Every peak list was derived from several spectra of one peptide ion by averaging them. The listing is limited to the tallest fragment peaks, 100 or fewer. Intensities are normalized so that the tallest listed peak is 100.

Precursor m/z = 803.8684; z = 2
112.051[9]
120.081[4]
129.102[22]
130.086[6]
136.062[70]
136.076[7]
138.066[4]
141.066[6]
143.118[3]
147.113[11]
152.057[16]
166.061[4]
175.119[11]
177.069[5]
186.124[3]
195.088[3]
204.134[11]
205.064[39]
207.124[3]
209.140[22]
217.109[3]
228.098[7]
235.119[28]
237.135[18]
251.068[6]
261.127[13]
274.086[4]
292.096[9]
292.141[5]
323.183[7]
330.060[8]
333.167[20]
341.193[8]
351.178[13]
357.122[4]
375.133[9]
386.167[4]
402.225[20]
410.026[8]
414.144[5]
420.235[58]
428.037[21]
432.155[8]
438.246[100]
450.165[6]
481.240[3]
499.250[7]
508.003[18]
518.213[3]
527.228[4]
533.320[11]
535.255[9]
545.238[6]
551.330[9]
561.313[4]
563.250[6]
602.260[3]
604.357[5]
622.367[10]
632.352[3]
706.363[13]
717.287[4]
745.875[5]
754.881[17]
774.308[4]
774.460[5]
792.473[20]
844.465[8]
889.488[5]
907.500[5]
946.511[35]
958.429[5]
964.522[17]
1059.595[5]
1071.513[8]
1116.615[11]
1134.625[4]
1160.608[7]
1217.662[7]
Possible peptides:
  M(+15.99)GST(+79.97)GIGN(+0.98)GIAIPHGK | 90%
  M(+15.99)GS(+79.97)TGIGN(+0.98)GIAIPHGK | 5%
The site of the modification is ambiguous.
Calculated monoisotopic mass: 1605.7222 Da
Explained intensity: 47%
Cleavages seen: 12 of 15
Residues the ladder does not order: M1-G2, G5-I6, G9-I10
Ions assigned (top candidate):
438.246	y_4
420.235	y_4-H2O
205.064	b_2
129.102	y_1-H2O
792.473	y_8
964.522	y_10
754.881	precursor-H3PO4++
147.113	y_1
204.134	y_2
622.367	y_6
292.096	b_3
375.133	b_4-H3PO4
551.330	y_5
341.193	y_3
1071.513	b_12-H3PO4
432.155	b_5-H3PO4
1217.662	y_13-H3PO4
323.183	y_3-H2O
228.098	b_3-CH4SO
545.238	b_6-H3PO4
141.066	b_2-CH4SO
130.086	y_1-NH3
958.429	b_11-H3PO4
177.069	a_2
907.500	y_9
292.141	int PHG
717.287	b_8-H3PO4
274.086	b_3-H2O
774.308	b_9-H3PO4
1134.625	y_12
602.260	b_7-H3PO4
186.124	y_2-H2O

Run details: Species of origin: Escherichia coli. Spectra were acquired by HCD fragmentation.